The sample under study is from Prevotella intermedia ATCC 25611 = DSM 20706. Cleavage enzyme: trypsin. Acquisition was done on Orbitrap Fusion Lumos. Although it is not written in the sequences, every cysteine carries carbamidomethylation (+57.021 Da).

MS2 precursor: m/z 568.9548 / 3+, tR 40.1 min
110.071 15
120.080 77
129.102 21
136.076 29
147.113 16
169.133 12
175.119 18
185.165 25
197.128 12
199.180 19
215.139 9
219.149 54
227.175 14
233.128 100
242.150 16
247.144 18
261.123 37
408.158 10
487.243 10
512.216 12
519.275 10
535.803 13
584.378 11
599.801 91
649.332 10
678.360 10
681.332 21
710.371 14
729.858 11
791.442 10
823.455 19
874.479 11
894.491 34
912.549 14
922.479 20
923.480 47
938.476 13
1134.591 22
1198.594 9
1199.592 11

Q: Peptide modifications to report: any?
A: Yes, the following: oxidation on M7 and oxidation on M10.

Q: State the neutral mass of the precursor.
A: From (m/z − 1.00728) × 3 we get 1703.843 Da.

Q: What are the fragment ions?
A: F immonium (120.080), Y immonium (136.076), y1 (175.119), a2 (219.149), b2 (247.144), int(PYM(ox)) (408.158), y9 2+ (599.801), y10-CH4SO 2+ (649.332), y5 (678.360), y10 2+ (681.332), y11 2+ (729.858), y6 (791.442), y7-CH4SO (874.479), y7 (938.476), y9-CH4SO (1134.591), y9 (1198.594), y9 isotope (1199.592)

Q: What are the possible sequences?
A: VFPYPYM(ox)LDM(ox)LKR
Conf.: 0.99
Looks chimeric with: AGIALTDTFVK, 2+, precursor 568.32. Ions: y1 (147.113), b3 (242.150), y6 (710.371), y7 (823.455), y8 (894.491)